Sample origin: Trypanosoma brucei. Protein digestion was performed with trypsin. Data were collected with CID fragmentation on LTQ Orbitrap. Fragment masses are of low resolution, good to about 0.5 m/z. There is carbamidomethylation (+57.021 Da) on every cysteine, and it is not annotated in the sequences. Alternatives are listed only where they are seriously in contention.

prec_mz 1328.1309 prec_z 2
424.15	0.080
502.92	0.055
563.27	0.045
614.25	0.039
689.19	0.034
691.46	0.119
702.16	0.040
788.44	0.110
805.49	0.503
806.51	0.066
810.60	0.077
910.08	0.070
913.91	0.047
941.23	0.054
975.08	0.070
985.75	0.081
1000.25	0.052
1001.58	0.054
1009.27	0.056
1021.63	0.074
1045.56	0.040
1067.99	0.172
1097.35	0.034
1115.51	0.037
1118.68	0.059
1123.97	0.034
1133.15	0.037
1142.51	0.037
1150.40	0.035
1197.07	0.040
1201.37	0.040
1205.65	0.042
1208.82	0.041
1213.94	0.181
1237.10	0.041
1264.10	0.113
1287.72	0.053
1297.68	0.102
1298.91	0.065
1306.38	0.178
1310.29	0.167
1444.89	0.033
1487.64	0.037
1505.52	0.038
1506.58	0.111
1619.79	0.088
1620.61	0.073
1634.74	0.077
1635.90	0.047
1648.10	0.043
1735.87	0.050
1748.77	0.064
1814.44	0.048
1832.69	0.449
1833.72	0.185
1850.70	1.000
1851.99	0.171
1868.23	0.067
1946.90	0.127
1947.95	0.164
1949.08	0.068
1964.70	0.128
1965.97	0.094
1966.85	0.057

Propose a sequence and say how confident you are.
EVYEGEVTELRAEETDNPLGGYGK 0.99

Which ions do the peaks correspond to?
| m/z | ion |
|---|---|
| 424.15 | y4 |
| 689.19 | b6-H2O |
| 691.46 | y7 |
| 788.44 | b7-H2O or y8-NH3 |
| 805.49 | y8 |
| 810.60 | y15 2+ |
| 975.08 | y18 2+ |
| 1021.63 | y10 |
| 1067.99 | y20 2+ |
| 1150.40 | y11 |
| 1213.94 | y22 2+ |
| 1287.72 | b11-H2O |
| 1487.64 | b13-H2O |
| 1505.52 | b13 |
| 1506.58 | y14 |
| 1619.79 | y15 |
| 1620.61 | y15 isotope |
| 1634.74 | b14 |
| 1635.90 | b14 isotope |
| 1735.87 | b15 |
| 1748.77 | y16 |
| 1832.69 | b16-H2O |
| 1833.72 | b16-H2O isotope |
| 1850.70 | b16 |
| 1946.90 | b17-H2O |
| 1947.95 | b17-H2O isotope |
| 1964.70 | b17 |